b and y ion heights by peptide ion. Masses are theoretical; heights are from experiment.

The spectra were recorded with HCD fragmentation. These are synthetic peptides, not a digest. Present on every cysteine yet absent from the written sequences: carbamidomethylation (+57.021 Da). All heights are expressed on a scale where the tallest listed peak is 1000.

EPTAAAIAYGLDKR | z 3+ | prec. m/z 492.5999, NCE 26
152.111  19 (y_2²⁺)
175.119  35 (y_1)
209.624  2 (y_3²⁺)
227.103  10 (b_2)
266.166  6 (y_4²⁺)
294.677  23 (y_5²⁺)
303.214  211 (y_2)
328.150  2 (b_3)
376.208  90 (y_6²⁺)
411.727  232 (y_7²⁺)
418.241  29 (y_3)
468.269  250 (y_8²⁺)
503.788  651 (y_9²⁺)
531.325  24 (y_4)
539.306  1000 (y_10²⁺)
541.262  14 (b_6)
574.825  384 (y_11²⁺)
588.346  156 (y_5)
625.349  403 (y_12²⁺)
654.346  7 (b_7)
673.875  9 (y_13²⁺)
725.383  8 (b_8)
751.410  128 (y_6)
822.447  162 (y_7)
935.531  31 (y_8)
1006.568  10 (y_9)
1077.605  9 (y_10)

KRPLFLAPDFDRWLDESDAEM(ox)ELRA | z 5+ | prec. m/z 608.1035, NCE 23
246.156  303 (y_2)
318.163  361 (y_5²⁺)
321.708  70 (b_5²⁺)
359.240  460 (y_3)
378.250  240 (b_6²⁺)
382.684  156 (y_6²⁺)
413.769  890 (b_7²⁺)
418.203  159 (y_7²⁺)
462.295  102 (b_8²⁺)
488.283  767 (y_4)
519.808  72 (b_9²⁺)
548.300  62 (b_13³⁺)
624.337  228 (b_15³⁺)
635.318  1000 (y_5)
642.409  93 (b_5)
667.351  185 (b_16³⁺)
696.362  93 (b_17³⁺)
728.907  98 (b_12²⁺)
734.704  828 (b_18³⁺)
737.660  210 (y_18³⁺)
755.493  156 (b_6)
758.383  257 (b_19³⁺)
764.361  262 (y_6)
826.530  688 (b_7)
835.398  91 (y_7)
878.488  203 (b_14²⁺)
936.002  136 (b_15²⁺)
1000.523  144 (b_16²⁺)
1101.553  281 (b_18²⁺)

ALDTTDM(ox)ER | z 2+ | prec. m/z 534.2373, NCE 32
175.119  126 (y_1)
185.128  431 (b_2)
300.155  162 (b_3)
304.162  42 (y_2)
334.139  37 (y_5²⁺)
384.663  32 (y_6²⁺)
401.203  27 (b_4)
442.177  15 (y_7²⁺)
451.197  130 (y_3)
498.719  24 (y_8²⁺)
566.224  169 (y_4)
667.272  324 (y_5)
768.319  381 (y_6)
883.346  1000 (y_7)
996.430  24 (y_8)

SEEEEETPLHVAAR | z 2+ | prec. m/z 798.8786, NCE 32
175.119  103 (y_1)
217.082  391 (b_2)
246.156  67 (y_2)
317.193  210 (y_3)
346.124  193 (b_3)
382.232  65 (y_7²⁺)
416.262  180 (y_4)
432.756  53 (y_8²⁺)
475.167  103 (b_4)
497.277  31 (y_9²⁺)
553.320  201 (y_5)
561.799  23 (y_10²⁺)
604.210  57 (b_5)
626.320  58 (y_11²⁺)
666.405  42 (y_6)
690.841  90 (y_12²⁺)
733.252  32 (b_6)
763.457  1000 (y_7)
834.300  33 (b_7)
864.505  434 (y_8)
993.548  387 (y_9)
1122.590  295 (y_10)
1181.496  59 (b_10)
1251.633  166 (y_11)
1280.564  43 (b_11)
1351.601  11 (b_12)
1380.675  78 (y_12)

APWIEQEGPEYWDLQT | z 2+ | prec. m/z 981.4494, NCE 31
120.066  229 (y_1)
169.097  354 (b_2)
248.124  623 (y_2)
355.176  1000 (b_3)
468.261  435 (b_4)
597.303  454 (b_5)
725.362  278 (b_6)
854.404  496 (b_7)
911.426  463 (b_8)